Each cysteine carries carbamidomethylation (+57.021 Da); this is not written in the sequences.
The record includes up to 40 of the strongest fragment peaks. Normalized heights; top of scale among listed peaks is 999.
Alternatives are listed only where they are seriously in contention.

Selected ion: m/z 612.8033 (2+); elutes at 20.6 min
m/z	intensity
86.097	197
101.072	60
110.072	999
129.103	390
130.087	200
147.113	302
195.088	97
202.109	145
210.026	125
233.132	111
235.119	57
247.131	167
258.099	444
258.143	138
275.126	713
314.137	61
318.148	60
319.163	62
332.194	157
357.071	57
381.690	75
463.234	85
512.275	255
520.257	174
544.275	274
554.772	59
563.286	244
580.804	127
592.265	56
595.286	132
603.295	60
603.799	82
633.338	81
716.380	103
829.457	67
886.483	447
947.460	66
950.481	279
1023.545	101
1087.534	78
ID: HHGIM[Oxidation]IGMGQK [near certain, 99%]
Modifications: oxidation on M5
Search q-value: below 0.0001
Taxon: Gibberella zeae
Ions assigned:
86.10,Imm-L/I
101.07,Imm-Q
110.07,Imm-H
129.10,y1-18
130.09,y1-17
147.11,y1
195.09,internal-HG
247.13,a2
258.14,y2-17
275.13,b2
314.14,b3-18
318.15,internal-GIM[Oxidation]
332.19,y3
381.69,b7^2+
463.23,y4
512.28,y10-64^2+
520.26,y5
544.28,y10^2+
580.80,precursor-64^2+
592.27,b5
603.80,precursor-18^2+
633.34,y6
716.38,y7-64
829.46,y8-64
886.48,y9-64
950.48,y9
1023.55,y10-64
1087.53,y10

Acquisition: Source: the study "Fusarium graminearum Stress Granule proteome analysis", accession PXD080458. In terms of species, the sample is from Fusarium graminearum. Recorded for this sample: extract: stress granule-enriched fraction. The proteins had been digested by trypsin. Instrument: Q Exactive.